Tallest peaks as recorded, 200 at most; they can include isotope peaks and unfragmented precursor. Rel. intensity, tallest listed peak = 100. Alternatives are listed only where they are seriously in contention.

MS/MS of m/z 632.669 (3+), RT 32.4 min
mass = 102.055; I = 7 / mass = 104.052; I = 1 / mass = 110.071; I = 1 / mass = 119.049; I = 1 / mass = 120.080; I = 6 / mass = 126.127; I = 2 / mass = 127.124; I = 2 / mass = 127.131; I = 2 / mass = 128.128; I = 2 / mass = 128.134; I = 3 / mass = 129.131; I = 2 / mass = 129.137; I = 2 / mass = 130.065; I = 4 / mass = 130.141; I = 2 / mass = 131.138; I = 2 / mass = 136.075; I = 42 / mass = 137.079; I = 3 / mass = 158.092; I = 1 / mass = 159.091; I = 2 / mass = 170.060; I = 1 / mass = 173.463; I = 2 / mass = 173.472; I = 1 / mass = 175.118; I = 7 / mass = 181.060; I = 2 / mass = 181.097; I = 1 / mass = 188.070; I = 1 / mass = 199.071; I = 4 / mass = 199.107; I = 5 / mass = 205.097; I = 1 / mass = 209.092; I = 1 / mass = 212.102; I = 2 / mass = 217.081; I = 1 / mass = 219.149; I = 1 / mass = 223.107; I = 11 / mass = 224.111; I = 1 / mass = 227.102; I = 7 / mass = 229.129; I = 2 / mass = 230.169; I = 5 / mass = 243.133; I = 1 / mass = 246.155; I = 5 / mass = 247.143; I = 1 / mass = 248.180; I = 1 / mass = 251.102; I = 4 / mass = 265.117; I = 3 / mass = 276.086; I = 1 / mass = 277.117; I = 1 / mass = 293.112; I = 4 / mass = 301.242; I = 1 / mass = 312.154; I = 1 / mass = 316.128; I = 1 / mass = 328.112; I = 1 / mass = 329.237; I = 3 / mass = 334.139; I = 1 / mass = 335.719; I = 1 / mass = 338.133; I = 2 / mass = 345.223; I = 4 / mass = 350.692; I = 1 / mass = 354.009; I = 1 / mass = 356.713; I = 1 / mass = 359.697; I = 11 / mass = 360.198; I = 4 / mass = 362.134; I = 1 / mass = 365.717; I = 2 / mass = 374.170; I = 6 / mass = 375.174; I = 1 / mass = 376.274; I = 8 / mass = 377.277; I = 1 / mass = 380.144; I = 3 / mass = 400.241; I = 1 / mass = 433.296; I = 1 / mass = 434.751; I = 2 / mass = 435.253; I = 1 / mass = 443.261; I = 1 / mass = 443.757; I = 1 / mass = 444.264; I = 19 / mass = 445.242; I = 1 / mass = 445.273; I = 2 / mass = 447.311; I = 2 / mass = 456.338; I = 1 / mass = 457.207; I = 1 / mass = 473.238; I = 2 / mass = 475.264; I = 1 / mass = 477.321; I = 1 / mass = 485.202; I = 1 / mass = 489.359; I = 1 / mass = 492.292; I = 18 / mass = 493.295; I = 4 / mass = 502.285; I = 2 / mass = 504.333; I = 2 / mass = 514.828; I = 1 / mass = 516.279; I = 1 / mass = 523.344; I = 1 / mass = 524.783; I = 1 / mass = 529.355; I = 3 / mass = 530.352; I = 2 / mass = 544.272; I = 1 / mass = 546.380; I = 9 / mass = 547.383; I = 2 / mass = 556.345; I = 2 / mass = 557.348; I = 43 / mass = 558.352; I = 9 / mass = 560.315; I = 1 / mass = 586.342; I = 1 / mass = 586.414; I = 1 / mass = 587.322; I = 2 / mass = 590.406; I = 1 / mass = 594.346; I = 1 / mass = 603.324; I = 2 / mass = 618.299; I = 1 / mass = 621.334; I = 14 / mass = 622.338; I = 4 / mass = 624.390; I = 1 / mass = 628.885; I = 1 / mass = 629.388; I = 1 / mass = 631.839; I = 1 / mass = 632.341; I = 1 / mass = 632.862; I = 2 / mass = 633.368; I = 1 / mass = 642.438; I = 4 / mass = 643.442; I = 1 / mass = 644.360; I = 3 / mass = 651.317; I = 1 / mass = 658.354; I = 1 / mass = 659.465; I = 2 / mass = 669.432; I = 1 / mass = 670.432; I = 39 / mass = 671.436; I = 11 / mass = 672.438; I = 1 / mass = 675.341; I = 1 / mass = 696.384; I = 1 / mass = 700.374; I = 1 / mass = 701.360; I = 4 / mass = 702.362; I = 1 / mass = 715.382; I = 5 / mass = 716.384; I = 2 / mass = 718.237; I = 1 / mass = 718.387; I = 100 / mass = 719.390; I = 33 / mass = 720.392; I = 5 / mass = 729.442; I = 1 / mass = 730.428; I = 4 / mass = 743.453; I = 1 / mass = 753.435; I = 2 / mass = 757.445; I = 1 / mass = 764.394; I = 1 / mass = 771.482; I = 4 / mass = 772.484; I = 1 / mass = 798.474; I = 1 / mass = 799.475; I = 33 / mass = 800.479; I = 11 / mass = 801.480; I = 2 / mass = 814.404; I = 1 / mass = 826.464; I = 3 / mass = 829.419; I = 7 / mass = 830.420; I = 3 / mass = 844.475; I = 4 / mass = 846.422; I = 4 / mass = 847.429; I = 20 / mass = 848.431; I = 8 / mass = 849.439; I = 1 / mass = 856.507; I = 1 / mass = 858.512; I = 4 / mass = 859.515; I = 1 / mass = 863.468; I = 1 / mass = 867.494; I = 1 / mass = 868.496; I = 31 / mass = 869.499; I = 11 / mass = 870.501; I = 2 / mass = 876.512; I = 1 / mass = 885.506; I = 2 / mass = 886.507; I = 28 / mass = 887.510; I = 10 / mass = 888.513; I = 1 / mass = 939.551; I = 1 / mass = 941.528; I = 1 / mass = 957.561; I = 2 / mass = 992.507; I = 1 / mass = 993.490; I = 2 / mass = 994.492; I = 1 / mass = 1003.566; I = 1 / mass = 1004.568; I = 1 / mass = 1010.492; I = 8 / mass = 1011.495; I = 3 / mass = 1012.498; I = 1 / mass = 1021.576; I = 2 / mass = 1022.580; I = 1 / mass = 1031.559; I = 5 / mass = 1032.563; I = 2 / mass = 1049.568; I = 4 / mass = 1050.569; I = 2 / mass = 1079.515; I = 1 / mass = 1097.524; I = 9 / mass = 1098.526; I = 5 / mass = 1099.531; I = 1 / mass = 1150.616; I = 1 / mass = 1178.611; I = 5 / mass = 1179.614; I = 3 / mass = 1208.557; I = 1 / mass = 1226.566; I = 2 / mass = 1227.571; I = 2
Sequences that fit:
#1 [TMT6plex]-VDLLESYEPEFVAR (99%)
Mods: a TMT 6/10/11-plex tag on the N-terminus
Bonds covered: 13 of 13
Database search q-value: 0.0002
Source protein: Pentafunctional AROM polypeptide (CTHT_0008860, G0S061)
Observed mass: 1894.985 Da
Residues whose order the peaks leave open: none
Assigned peaks:
| m/z | ion |
|---|---|
| 102.055 | imm E |
| 120.080 | imm F |
| 126.127 | reporter |
| 127.124 | reporter |
| 127.131 | reporter |
| 128.128 | reporter |
| 128.134 | reporter |
| 129.131 | reporter |
| 129.137 | reporter |
| 130.141 | reporter |
| 131.138 | reporter |
| 136.075 | imm Y |
| 137.079 | imm Y isotope |
| 158.092 | y1-NH3+ |
| 175.118 | y1+ |
| 199.071 | int. ES-H2O |
| 199.107 | int. EP-CO |
| 209.092 | int. EP-H2O |
| 217.081 | int. ES |
| 219.149 | int. FV-CO |
| 223.107 | int. SY-CO |
| 224.111 | int. SY-CO isotope |
| 227.102 | int. EP |
| 229.129 | y2-NH3+ |
| 230.169 | intact tag |
| 243.133 | int. LE |
| 246.155 | y2+ |
| 247.143 | int. FV |
| 251.102 | int. SY |
| 265.117 | int. YE-CO |
| 277.117 | int. EF |
| 293.112 | int. YE |
| 301.242 | a1+ |
| 329.237 | b1+ |
| 345.223 | y3+ |
| 350.692 | y6-H2O++ |
| 359.697 | y6++ |
| 360.198 | y6++ isotope |
| 362.134 | int. ESY-H2O |
| 374.170 | int. PEF |
| 375.174 | int. PEF isotope |
| 380.144 | int. ESY |
| 444.264 | b2+ |
| 473.238 | int. PEFV |
| 475.264 | y4-NH3+ |
| 492.292 | y4+ |
| 493.295 | y4+ isotope |
| 529.355 | a3+ |
| 544.272 | int. PEFVA |
| 557.348 | b3+ |
| 558.352 | b3+ isotope |
| 603.324 | y5-H2O+ |
| 621.334 | y5+ |
| 622.338 | y5+ isotope |
| 642.438 | a4+ |
| 643.442 | a4+ isotope |
| 670.432 | b4+ |
| 671.436 | b4+ isotope |
| 672.438 | b4+ 2nd isotope |
| 700.374 | y6-H2O+ |
| 701.360 | y6-NH3+ |
| 702.362 | y6-NH3+ isotope |
| 718.387 | y6+ |
| 719.390 | y6+ isotope |
| 720.392 | y6+ 2nd isotope |
| 771.482 | a5+ |
| 772.484 | a5+ isotope |
| 799.475 | b5+ |
| 800.479 | b5+ isotope |
| 801.480 | b5+ 2nd isotope |
| 829.419 | y7-H2O+ |
| 830.420 | y7-H2O+ isotope |
| 847.429 | y7+ |
| 848.431 | y7+ isotope |
| 849.439 | y7+ 2nd isotope |
| 858.512 | a6+ |
| 859.515 | a6+ isotope |
| 868.496 | b6-H2O+ |
| 869.499 | b6-H2O+ isotope |
| 870.501 | b6-H2O+ 2nd isotope |
| 886.507 | b6+ |
| 887.510 | b6+ isotope |
| 888.513 | b6+ 2nd isotope |
| 1010.492 | y8+ |
| 1011.495 | y8+ isotope |
| 1012.498 | y8+ 2nd isotope |
| 1021.576 | a7+ |
| 1022.580 | a7+ isotope |
| 1031.559 | b7-H2O+ |
| 1032.563 | b7-H2O+ isotope |
| 1049.568 | b7+ |
| 1050.569 | b7+ isotope |
| 1079.515 | y9-H2O+ |
| 1097.524 | y9+ |
| 1098.526 | y9+ isotope |
| 1099.531 | y9+ 2nd isotope |
| 1150.616 | a8+ |
| 1178.611 | b8+ |
| 1179.614 | b8+ isotope |
| 1208.557 | y10-H2O+ |
| 1226.566 | y10+ |
| 1227.571 | y10+ isotope |
Looks chimeric with: [TMT6plex]-EIDQMFNQIGIK[TMT6plex] (3+), giving y1+ 376.274, y2+ 489.359, y3+ 546.380, b3+ 587.322, y4+ 659.465, b4+ 715.382, b5+ 846.422, b6+ 993.490

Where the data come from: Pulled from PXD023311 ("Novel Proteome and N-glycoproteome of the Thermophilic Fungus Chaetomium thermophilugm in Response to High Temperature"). The sample comes from Thermochaetoides thermophila. Recorded for this sample: strain: CGMCC 3.17990; material: mycelium; medium: CCM medium; time: 3 days growth; temperature: 30, 50 and 55 °C mixed in one TMT set; fraction: 10. Protein cleavage by trypsin. Spectra were recorded on Q Exactive Plus using HCD fragmentation.